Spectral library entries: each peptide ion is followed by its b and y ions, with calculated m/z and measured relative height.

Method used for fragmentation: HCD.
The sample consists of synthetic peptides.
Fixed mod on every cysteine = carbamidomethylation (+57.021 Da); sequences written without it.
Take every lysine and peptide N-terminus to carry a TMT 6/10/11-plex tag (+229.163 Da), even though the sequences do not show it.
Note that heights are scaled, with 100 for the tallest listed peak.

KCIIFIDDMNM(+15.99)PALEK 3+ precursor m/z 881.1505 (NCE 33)
294.218 1 b1^2+
374.233 5 b2^2+
376.276 33 y1
393.750 18 y5^2+
430.775 18 b3^2+
467.267 3 y6^2+
487.317 40 b4^2+
505.318 31 y2
560.851 44 b5^2+
587.428 5 b1
617.393 24 b6^2+
618.402 32 y3
674.907 35 b7^2+
689.440 18 y4
732.420 91 b8^2+
747.459 2 b2
786.492 100 y5
797.940 23 b9^2+
854.962 56 b10^2+
928.480 12 b11^2+
933.528 3 y6
973.627 9 b4
1047.571 2 y7
1069.067 2 b14^2+
1120.695 6 b5
1178.611 1 y8
1233.779 2 b6
1348.806 2 b7
1463.833 5 b8
1708.917 1 b10

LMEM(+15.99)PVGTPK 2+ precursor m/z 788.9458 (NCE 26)
343.254 40 b1
376.276 11 y1
414.263 2 y6^2+
473.328 100 y2
474.295 17 b2
574.376 12 y3
603.337 54 b3
631.398 37 y4
730.466 6 y5
750.373 46 b4
827.519 77 y6
847.426 2 b5
946.494 13 b6
974.554 13 y7
1003.515 6 b7
1103.597 9 y8
1104.563 27 b8
1234.637 11 y9

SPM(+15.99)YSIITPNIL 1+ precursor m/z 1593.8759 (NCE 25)
317.202 4 b1
456.282 4 y4
557.329 4 y5
561.290 1 b3
724.354 5 b4
811.386 10 b5
924.470 34 b6
1037.554 53 b7
1138.602 100 b8
1277.681 11 y11
1349.697 6 b10
1462.781 15 b11

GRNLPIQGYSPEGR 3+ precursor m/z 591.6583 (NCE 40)
175.119 41 y1
222.150 28 b2^2+
229.622 9 y4^2+
232.140 100 y2
273.138 2 y5^2+
279.172 47 b3^2+
287.192 3 b1
335.714 18 b4^2+
361.183 5 y3
383.180 1 y7^2+
384.240 50 b5^2+
440.782 19 b6^2+
443.293 5 b2
458.236 37 y4
504.811 34 b7^2+
533.322 50 b8^2+
545.268 29 y5
552.278 1 y10^2+
557.336 8 b3
614.854 30 b9^2+
658.370 31 b10^2+
670.420 9 b4
706.896 2 b11^2+
708.331 16 y6
765.353 70 y7
771.417 11 b12^2+
799.928 8 b13^2+
880.557 9 b6
893.411 45 y8
1006.495 16 y9
1065.637 8 b8
1103.548 31 y10
1216.632 5 y11
1228.700 2 b9
1315.732 3 b10
1330.675 4 y12

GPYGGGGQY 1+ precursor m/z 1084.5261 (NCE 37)
287.192 100 b1
310.140 2 y2
384.244 20 b2
481.204 1 y5
538.226 4 y6
547.308 60 b3
604.329 51 b4
661.351 35 b5
701.289 3 y7
718.372 29 b6
775.394 28 b7
798.342 10 y8
903.452 19 b8

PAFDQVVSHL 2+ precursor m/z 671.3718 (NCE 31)
269.161 100 y2
356.193 77 y3
398.260 12 b2
455.261 18 y4
545.328 9 b3
554.330 4 y5
605.825 30 b9^2+
660.355 47 b4
682.388 8 y6
788.414 53 b5
887.482 63 b6
986.551 58 b7
1073.583 54 b8

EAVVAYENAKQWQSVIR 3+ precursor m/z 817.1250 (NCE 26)
175.119 100 y1
288.203 11 y2
359.213 67 b1
430.250 33 b2
474.303 11 y4
529.318 67 b3
628.387 33 b4
699.424 33 b5
729.923 100 y10^2+
767.438 89 b10^2+
788.441 33 y6
794.444 22 y11^2+
831.467 56 b11^2+
862.487 22 b6
875.976 11 y12^2+
911.494 33 y13^2+
916.500 22 y7
924.506 33 b12^2+
961.028 44 y14^2+
988.536 22 b13^2+
991.530 22 b7
1010.562 22 y15^2+
1046.081 56 y16^2+
1081.586 22 b15^2+

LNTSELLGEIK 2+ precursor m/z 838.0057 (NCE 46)
343.254 93 b1
376.276 96 y1
457.297 74 b2
489.360 47 y2
558.345 36 b3
559.337 6 y8^2+
618.402 12 y3
645.377 45 b4
675.424 33 y4
774.419 100 b5
788.508 13 y5
887.504 34 b6
901.592 7 y6
1000.588 10 b7
1030.635 2 y7
1057.609 8 b8
1117.667 2 y8
1186.652 5 b9

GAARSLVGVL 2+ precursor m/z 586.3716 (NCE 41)
132.102 29 y1
231.170 23 y2
287.192 12 b1
288.192 5 y3
336.703 38 b5^2+
358.229 25 b2
393.245 36 b6^2+
407.761 5 y8^2+
429.266 41 b3
442.779 25 b7^2+
443.279 11 y9^2+
471.290 100 b8^2+
520.824 27 b9^2+
587.376 55 y6
672.399 5 b5
743.477 7 y7
785.483 12 b6
814.515 7 y8
885.552 14 y9
941.573 27 b8
1040.641 2 b9